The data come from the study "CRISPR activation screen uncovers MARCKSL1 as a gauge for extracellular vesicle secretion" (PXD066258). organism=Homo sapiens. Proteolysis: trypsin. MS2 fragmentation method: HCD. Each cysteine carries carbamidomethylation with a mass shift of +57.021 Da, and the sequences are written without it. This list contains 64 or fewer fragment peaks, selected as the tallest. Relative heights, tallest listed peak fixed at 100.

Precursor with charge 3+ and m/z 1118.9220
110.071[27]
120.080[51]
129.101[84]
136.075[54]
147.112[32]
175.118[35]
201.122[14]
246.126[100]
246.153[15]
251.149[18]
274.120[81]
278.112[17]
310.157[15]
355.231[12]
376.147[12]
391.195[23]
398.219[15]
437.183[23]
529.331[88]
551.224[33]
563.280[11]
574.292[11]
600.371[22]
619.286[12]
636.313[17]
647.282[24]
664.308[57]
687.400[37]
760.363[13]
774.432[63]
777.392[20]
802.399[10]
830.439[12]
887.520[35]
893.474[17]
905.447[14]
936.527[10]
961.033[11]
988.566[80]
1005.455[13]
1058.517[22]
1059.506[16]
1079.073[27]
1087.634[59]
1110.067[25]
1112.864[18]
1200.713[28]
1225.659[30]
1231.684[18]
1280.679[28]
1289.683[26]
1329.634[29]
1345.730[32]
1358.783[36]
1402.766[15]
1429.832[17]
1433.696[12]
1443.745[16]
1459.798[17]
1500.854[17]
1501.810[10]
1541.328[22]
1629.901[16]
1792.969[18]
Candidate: CIYNLLQSSSPAVKYEAAGTLVTLSSAPTAIK isolated at M+1, moderate
Observed mass: 3353.744 Da (M+1 peak)
Fragment matches:
246.126	a2
529.331	y5
129.101	y1-H2O
274.120	b2
988.566	y10
774.432	y8
1087.634	y11
664.308	b5
136.075	Imm-Y
687.400	y7
1358.783	y14
887.520	y9
551.224	b4
147.112	y1
1345.730	y27++
1280.679	y26-NH3++
1200.713	y12
647.282	b5-NH3
437.183	b3
391.195	int IYN
600.371	y6
777.392	b6
1792.969	y18
1429.832	y15
1500.854	y16
636.313	a5
278.112	int YN
1629.901	y17
905.447	b7
201.122	int VT
760.363	b6-NH3
355.231	int LLQ
1433.696	b13
961.033	y19++